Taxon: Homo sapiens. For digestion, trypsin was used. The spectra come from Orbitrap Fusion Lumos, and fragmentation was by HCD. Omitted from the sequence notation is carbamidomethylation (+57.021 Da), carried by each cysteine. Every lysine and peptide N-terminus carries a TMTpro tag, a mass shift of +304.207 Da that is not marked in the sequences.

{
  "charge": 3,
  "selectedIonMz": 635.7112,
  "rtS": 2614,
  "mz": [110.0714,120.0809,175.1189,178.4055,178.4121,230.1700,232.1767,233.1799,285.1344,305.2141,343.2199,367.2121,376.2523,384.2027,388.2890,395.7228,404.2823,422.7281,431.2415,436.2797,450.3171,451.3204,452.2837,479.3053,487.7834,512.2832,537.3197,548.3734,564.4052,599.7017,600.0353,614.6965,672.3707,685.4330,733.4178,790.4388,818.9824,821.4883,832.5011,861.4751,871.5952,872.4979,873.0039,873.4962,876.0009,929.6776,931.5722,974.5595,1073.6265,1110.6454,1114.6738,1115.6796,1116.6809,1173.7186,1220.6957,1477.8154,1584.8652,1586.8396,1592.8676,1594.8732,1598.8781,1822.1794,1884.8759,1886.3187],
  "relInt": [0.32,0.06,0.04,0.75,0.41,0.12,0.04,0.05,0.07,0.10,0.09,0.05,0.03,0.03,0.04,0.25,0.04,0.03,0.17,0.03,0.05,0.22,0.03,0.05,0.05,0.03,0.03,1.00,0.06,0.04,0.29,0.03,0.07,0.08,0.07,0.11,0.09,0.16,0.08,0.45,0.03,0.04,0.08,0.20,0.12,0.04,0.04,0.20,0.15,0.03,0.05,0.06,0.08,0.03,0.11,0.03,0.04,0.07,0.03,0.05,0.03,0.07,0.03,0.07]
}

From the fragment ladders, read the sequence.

The precursor, m/z 635.7112 with charge state 3+, has neutral mass 1904.112 Da.

y ladder as read from the C-terminus, with water plus a proton (19.018) as the base:
y1 451.3204: +432.3026 = K(+304.21)
y2 548.3734: +97.0530 = P
y3 685.4330: +137.0596 = H
y4 832.5011: +147.0681 = F
y5 931.5722: +99.0711 = V
Remainder from the last y ion to MH+: 973.55 = a gap that this step does not resolve

From the N-terminus, the b series, with one proton (1.007) as its origin:
b 733.4178: +732.4105 = a gap that this step does not resolve
b 790.4388: +57.0210 = G
b 861.4751: +71.0363 = A
b 974.5595: +113.0844 = L/I
b 1073.6265: +99.0670 = V
b 1220.6957: +147.0692 = F
From the final b ion to the whole peptide (MH+ minus water): 666.41 = a gap that this step does not resolve

So far the sequence reads {732.4105}GALVFHPK, with masses in place of the unread parts. Read L as L or I.

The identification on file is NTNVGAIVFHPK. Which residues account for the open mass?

732.4105 Da is [+304.2071]-NTNV, whose residues add up to 732.409.
The peptide's calculated mass is 1904.113 Da.

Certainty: 0.99
Fragment ions:
110.0714 immonium H
120.0809 immonium F
285.1344 FH internal
305.2141 whole tag
343.2199 y3(2+)
384.2027 VFH internal
451.3204 y1
548.3734 y2
685.4330 y3
733.4178 b4
790.4388 b5
832.5011 y4
861.4751 b6
931.5722 y5
974.5595 b7
1073.6265 b8
1220.6957 b9